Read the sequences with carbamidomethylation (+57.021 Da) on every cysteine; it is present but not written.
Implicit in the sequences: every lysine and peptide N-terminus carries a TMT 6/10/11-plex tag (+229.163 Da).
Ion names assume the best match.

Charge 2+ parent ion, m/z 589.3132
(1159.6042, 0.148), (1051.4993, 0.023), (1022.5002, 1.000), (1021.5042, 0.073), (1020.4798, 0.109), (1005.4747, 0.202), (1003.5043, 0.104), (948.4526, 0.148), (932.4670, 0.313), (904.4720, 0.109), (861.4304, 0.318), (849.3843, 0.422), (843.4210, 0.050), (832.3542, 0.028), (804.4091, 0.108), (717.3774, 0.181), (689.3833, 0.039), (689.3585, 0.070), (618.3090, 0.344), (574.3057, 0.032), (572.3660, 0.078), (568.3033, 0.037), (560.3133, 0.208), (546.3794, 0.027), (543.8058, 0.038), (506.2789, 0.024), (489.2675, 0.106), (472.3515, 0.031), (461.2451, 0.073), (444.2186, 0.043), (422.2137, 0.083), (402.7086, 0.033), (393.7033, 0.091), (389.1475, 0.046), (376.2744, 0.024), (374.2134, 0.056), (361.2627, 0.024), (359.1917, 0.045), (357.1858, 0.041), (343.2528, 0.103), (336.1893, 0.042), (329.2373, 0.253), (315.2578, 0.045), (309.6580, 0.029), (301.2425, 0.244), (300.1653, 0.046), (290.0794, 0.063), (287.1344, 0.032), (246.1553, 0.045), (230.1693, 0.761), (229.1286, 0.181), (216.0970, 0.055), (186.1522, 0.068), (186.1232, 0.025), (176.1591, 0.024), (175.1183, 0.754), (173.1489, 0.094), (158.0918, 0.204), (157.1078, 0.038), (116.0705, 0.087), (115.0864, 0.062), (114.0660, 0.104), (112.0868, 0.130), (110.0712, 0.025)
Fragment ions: y1 175.1183 | y2 246.1553 | y4 374.2134 | y5 461.2451 | y6 560.3133 | y7 689.3585 | y8 849.3843 | b1 329.2373 | b2 489.2675 | b3 618.3090 | b4 717.3774 | b5 804.4091 | b6 861.4304 | b7 932.4670 | b8 1003.5043 | y1-18 157.1078 | y1-17 158.0918 | y2-17 229.1286 | y3-17 300.1653 | y4-17 357.1858 | y5-17 444.2186 | y8-17 832.3542 | b6-18 843.4210 | a1 301.2425 | a4 689.3833 | a7 904.4720 | internal-SGA 216.0970 | internal-SGAA 287.1344 | internal-CE 290.0794 | internal-CEV 389.1475 | R-17 immonium 112.0868 | intact tag 230.1693
Possible identities:
1. VCEVSGAAR	very high
PTMs: only the fixed ones | Molecular formula: C45[13C]4H85N14[15N]O16S | Precursor error: -0.5 ppm | Intensity explained: 65% | Bond coverage: 8 of 8 | From protein: Vitellogenin (NEMVEDRAFT_v1g205229, A7S177) | Protein positions: 1403-1411 | Protein's organism: Nematostella vectensis | Order not shown by the fragments: none

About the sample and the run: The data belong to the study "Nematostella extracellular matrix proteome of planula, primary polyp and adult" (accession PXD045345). The sample under study is from Nematostella vectensis. Recorded for this sample: material: decellularized mesoglea (extracellular matrix). Cleavage enzyme: trypsin. The peptides were measured on Q Exactive.